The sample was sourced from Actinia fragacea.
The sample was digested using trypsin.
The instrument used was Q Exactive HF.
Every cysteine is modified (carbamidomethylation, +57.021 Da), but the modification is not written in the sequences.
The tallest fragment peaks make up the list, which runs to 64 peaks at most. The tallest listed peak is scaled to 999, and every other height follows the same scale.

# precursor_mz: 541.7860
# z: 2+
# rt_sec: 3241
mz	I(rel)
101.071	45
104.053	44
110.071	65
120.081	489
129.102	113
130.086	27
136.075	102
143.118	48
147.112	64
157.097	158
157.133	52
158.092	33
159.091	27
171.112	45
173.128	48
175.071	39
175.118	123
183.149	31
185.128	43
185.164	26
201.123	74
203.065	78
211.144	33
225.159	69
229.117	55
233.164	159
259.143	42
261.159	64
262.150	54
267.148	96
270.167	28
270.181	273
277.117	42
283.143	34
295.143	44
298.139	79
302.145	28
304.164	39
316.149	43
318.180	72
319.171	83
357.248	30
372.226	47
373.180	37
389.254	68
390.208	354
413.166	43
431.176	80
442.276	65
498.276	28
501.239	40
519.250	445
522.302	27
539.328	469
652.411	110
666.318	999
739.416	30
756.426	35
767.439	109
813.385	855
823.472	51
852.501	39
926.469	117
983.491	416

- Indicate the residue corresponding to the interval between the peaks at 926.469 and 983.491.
  It works out to 57.022, which fits glycine (G) (residue mass 57.021).

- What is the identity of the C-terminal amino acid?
  Arginine, written R.

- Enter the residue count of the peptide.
  Peptide length = 10 residues.

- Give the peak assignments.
  175.118 → y1 +R
262.150 → y2 +S
319.171 → y3 +G
390.208 → y4 +A
519.250 → y5 +E
666.318 → y6 +F
813.385 → y7 +F
926.469 → y8 +L
983.491 → y9 +G
157.097 → b2 +VG
270.181 → b3 +L
158.092 → y1-NH3
302.145 → y3-NH3
373.180 → y4-NH3
501.239 → y5-H2O
129.102 → a2
143.118 → int GL-CO
171.112 → int GL
233.164 → int LF-CO
261.159 → int LF
267.148 → int FF-CO
277.117 → int FE
295.143 → int FF
318.180 → int GLF
120.081 → Imm-F

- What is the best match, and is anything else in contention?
  #1 VGLFFEAGSR	0.99

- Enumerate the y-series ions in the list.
  y1, y2, y3, y4, y5, y6, y7, y8 and y9.

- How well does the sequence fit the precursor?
  The calculated m/z comes out at 541.7851, for an error of +1.7 ppm.

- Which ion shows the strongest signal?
  Peak m/z 666.318 -> y6: the last 6 residues (FEAGSR), charge 1+.

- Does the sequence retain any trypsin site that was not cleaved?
  There are none.